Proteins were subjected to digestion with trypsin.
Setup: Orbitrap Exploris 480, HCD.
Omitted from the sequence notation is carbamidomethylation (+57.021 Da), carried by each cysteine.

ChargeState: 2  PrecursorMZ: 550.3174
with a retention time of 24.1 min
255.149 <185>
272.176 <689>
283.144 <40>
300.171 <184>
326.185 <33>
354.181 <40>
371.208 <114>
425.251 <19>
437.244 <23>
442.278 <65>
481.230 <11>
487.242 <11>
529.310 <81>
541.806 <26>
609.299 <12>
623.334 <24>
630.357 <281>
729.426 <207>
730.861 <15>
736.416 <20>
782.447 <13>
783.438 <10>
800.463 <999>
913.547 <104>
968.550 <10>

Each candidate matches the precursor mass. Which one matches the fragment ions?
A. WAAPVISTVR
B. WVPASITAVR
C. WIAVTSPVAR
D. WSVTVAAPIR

Choice C, WIAVTSPVAR. For the b and y ions, the match counts are 1 for A, 1 for B, 8 for C and 1 for D.

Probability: 0.99
Fragment assignments:
442.28  y4
529.31  y5
630.36  y6
729.43  y7
800.46  y8
913.55  y9
300.17  b2
371.21  b3
425.25  y4-NH3
782.45  y8-H2O
783.44  y8-NH3
272.18  a2
541.81  parent-NH3++